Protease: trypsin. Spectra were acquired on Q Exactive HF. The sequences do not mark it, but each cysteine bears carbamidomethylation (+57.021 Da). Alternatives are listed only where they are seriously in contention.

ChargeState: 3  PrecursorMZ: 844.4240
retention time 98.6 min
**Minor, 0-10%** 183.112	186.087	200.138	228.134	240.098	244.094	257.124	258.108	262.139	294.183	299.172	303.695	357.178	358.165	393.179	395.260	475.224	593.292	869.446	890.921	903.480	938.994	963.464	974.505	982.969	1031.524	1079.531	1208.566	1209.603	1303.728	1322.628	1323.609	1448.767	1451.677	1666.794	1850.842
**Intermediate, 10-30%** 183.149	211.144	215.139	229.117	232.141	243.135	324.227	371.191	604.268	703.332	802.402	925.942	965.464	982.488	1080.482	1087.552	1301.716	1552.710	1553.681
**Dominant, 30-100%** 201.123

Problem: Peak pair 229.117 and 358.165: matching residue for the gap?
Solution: The gap is 129.048, which matches glutamate (E), residue mass 129.043.

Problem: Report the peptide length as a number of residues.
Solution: The peptide has 22 residues.

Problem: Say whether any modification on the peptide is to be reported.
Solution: No, nothing to report.

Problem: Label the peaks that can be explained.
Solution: y(2) +GR 232.14, y(4) +QD 475.22, y(5) +E 604.27, y(6) +V 703.33, y(7) +V 802.40, y(8) +Y 965.46, y(9) +D 1080.48, y(11) +NK 1322.63, y(12) +E 1451.68, y(13) +T 1552.71, y(16)++ +ANL 925.94, y(17)++ +L 982.49, y(19)++ +PL 1087.55, b(2) +DI 229.12, b(3) +E 358.17, a(2) 201.12, PL-CO internal 183.15, AN internal 186.09, NL-CO internal 200.14, PL internal 211.14, LT internal 215.14, NL internal 228.13, EQ-H2O internal 240.10, EN internal 244.09, EQ internal 258.11, LAN internal 299.17, PLL internal 324.23, VEQ internal 357.18

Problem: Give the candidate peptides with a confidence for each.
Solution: DIEPLLANLTENKDYVVEQDGR
Conf.: very high
Probably co-isolated: IEQVNAALDQFPLKEQISLMDK, 3+, precursor 844.11. Ions: b(2) 243.14, y(2) 262.14, b(3) 371.19, y(3) 393.18, y(5) 593.29, y(11) 1301.72, y(12) 1448.77